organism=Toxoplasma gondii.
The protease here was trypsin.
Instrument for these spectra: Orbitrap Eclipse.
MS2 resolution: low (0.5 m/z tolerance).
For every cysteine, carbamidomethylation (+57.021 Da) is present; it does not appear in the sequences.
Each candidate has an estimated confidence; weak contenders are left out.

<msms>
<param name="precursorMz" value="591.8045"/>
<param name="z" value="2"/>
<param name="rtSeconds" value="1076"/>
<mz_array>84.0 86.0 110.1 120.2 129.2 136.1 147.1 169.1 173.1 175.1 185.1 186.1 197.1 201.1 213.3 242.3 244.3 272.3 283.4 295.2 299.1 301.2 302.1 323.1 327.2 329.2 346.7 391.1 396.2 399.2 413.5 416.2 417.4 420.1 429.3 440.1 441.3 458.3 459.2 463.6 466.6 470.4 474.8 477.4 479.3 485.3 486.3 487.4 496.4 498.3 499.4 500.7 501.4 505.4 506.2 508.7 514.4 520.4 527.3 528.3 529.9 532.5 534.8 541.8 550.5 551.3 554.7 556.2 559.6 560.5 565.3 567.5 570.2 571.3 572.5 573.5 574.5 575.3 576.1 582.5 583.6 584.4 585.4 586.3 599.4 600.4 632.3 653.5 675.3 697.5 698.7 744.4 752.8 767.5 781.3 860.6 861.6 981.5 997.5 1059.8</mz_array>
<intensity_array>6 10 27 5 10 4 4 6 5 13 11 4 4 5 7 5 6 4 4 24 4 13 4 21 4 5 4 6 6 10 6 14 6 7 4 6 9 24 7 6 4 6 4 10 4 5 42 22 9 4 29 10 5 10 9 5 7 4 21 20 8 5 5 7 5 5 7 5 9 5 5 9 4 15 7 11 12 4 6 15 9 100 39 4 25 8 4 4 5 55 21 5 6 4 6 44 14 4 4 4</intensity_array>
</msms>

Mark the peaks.
584.4 y6 | 697.5 y7 | 860.6 y8 | 486.3 b5 | 585.4 y6 isotope | 499.4 y9^2 | 110.1 imm. H | 599.4 b6 | 458.3 a5 | 295.2 a4 | 487.4 y5 | 698.7 y7 isotope | 323.1 b4 | 571.3 a6 | 861.6 y8 isotope | 416.2 y4 | 175.1 y1 | 301.2 y3-H2O | 399.2 y4-NH3 | 567.5 y6-NH3 | 600.4 b6 isotope | 470.4 y5-NH3 | 767.5 b8 | 997.5 y9 | 136.1 imm. Y

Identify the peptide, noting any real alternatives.
GGAHYLPAPSGR (near certain, 99%)

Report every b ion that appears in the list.
b4, b5, b6 and b8.